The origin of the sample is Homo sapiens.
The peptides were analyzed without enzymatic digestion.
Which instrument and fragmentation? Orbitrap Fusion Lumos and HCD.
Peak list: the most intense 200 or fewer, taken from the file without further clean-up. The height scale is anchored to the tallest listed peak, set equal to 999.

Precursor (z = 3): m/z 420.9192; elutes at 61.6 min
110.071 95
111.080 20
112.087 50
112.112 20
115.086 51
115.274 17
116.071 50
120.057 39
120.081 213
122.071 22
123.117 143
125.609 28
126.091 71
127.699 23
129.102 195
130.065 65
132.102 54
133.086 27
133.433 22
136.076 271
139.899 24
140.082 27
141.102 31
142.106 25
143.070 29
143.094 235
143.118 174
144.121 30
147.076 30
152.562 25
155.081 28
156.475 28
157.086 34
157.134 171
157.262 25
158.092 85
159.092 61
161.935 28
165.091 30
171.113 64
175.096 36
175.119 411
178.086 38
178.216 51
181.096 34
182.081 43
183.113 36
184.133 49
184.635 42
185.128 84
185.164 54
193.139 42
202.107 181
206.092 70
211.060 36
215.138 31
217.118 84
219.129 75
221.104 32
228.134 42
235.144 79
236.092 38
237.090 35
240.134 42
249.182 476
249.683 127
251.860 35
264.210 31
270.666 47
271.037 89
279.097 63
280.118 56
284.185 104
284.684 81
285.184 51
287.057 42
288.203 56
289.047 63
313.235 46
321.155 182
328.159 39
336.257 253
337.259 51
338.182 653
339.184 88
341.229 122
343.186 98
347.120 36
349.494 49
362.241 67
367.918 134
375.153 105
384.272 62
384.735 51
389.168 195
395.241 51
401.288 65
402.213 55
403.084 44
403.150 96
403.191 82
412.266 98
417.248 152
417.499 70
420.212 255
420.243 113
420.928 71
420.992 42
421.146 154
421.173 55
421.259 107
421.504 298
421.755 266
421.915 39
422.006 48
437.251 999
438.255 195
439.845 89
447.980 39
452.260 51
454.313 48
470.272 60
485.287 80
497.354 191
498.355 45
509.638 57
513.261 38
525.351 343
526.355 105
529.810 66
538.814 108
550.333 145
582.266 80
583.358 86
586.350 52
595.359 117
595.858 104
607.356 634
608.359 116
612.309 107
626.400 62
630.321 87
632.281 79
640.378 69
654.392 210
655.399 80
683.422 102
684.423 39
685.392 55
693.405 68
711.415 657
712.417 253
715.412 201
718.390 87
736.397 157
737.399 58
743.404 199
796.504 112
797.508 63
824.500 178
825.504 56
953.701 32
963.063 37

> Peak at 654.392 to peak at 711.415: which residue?
The match is glycine (G): gap 57.023, residue mass 57.021.

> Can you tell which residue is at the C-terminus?
Residue: arginine (R).

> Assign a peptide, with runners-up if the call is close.
ALRALEGLVYR [very strong, 99%]

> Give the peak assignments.
175.12 [y1]; 338.18 [y2]; 437.25 [y3]; 219.13 [y3^2]; 550.33 [y4]; 607.36 [y5]; 736.40 [y6]; 538.81 [y9^2]; 595.36 [y10^2]; 185.13 [b2]; 341.23 [b3]; 412.27 [b4]; 525.35 [b5]; 654.39 [b6]; 711.42 [b7]; 824.50 [b8]; 158.09 [y1-NH3]; 321.16 [y2-NH3]; 718.39 [y6-H2O]; 529.81 [y9-H2O^2]; 586.35 [y10-H2O^2]; 395.24 [b4-NH3]; 693.41 [b7-H2O]; 157.13 [a2]; 313.24 [a3]; 384.27 [a4]; 497.35 [a5]; 626.40 [a6]; 683.42 [a7]; 796.50 [a8]; 143.12 [int. GL-CO]; 171.11 [int. GL]; 454.31 [int. LRAL]; 470.27 [int. RALE]; 112.09 [immonium R-NH3]; 136.08 [immonium Y]; 144.12 [int. GL-CO isotope]; 339.18 [y2 isotope]; 438.26 [y3 isotope]; 498.36 [a5 isotope]; 526.36 [b5 isotope]; 595.86 [y10^2 isotope]; 608.36 [y5 isotope]; 655.40 [b6 isotope]; 684.42 [a7 isotope]; 712.42 [b7 isotope]; 737.40 [y6 isotope]; 797.51 [a8 isotope]; 825.50 [b8 isotope]

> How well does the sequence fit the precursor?
The calculated m/z is 420.9189, so the error is +0.6 ppm.

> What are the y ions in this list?
y1, y2, y3, y4, y5, y6, y9 and y10.

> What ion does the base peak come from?
The m/z 437.251 peak is y3, meaning the last 3 residues (VYR), charge 1+.

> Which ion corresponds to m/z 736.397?
m/z 736.397 is identified as y6, representing the last 6 residues (EGLVYR), charge 1+.